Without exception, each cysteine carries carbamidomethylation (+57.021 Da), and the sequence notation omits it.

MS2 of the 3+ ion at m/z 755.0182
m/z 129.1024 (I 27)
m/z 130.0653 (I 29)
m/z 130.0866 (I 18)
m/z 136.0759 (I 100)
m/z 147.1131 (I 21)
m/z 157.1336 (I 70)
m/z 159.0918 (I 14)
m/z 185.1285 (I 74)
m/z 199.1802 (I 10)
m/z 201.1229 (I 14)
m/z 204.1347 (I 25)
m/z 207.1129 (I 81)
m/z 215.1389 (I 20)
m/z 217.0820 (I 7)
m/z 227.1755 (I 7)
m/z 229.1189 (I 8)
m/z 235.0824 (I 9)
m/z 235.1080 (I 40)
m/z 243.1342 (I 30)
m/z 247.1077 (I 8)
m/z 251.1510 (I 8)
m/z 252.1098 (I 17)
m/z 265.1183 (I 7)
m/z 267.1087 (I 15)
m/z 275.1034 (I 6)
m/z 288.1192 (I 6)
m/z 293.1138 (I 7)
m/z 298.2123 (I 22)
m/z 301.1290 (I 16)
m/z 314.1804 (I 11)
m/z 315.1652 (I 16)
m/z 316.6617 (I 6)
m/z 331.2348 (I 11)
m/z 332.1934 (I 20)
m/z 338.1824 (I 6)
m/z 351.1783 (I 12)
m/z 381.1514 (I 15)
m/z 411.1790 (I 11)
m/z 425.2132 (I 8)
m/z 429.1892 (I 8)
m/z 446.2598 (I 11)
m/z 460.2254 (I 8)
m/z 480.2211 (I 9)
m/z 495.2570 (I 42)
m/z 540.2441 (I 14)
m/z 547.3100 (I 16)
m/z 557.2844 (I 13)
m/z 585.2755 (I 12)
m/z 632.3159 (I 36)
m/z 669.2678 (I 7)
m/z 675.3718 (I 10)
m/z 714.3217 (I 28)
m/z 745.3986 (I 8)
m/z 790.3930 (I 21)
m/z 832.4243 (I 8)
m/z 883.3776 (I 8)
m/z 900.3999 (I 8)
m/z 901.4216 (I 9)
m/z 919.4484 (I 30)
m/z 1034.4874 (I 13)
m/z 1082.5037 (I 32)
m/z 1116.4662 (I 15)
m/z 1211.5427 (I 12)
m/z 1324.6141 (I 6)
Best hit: AYVNHEWTDLDSSLHYQGK (confidence 0.99)
Chemical formula: C101H143N27O33
Precursor mass error: -0.6 ppm
Intensity explained: 60%
Bond coverage: 13 of 18
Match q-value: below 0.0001
Source protein: Conjugal transfer protein (PMIP19, B1VJ58)
Position in protein: 143-161
Taxon: Proteus mirabilis
Neutral mass: 2262.033 Da
Order not shown by the fragments: A1-Y2, V3-H5, T8-D9, D11-S12
Fragment assignments: 129.1024 -> y(1)-H2O; 130.0866 -> y(1)-NH3; 136.0759 -> immonium Y; 147.1131 -> y(1); 159.0918 -> immonium W; 201.1229 -> int(SL); 204.1347 -> y(2); 207.1129 -> a(2); 217.0820 -> int(TD); 229.1189 -> int(DL); 235.1080 -> b(2); 251.1510 -> int(LH); 252.1098 -> int(NH); 267.1087 -> int(HE); 301.1290 -> int(HY); 314.1804 -> y(3)-H2O; 315.1652 -> y(3)-NH3; 316.6617 -> y(5)++; 332.1934 -> y(3); 338.1824 -> int(SLH); 351.1783 -> int(VNH); 381.1514 -> int(NHE); 425.2132 -> int(SSLH); 429.1892 -> int(HYQ); 480.2211 -> int(VNHE); 495.2570 -> y(4); 557.2844 -> a(5); 585.2755 -> b(5); 632.3159 -> y(5); 714.3217 -> b(6); 745.3986 -> y(6); 832.4243 -> y(7); 883.3776 -> b(7)-NH3; 900.3999 -> b(7); 1034.4874 -> y(9); 1116.4662 -> b(9); 1211.5427 -> b(10)-H2O
Likely co-fragmented peptide: ALLEYEDQTDALK (2+), giving 185.1285 -> b(2); 298.2123 -> b(3); 331.2348 -> y(3); 446.2598 -> y(4); 547.3100 -> y(5); 675.3718 -> y(6); 790.3930 -> y(7); 1082.5037 -> y(9)

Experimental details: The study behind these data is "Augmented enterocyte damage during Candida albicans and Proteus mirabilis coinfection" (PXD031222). The study covers Candida albicans and Proteus mirabilis HI4320. Sample conditions: strain: HI4320; medium: KBM cell culture medium; treatment: none (unconditioned medium); time: 5 h. Proteins were proteolysed with trypsin. The instrument used was Q Exactive HF.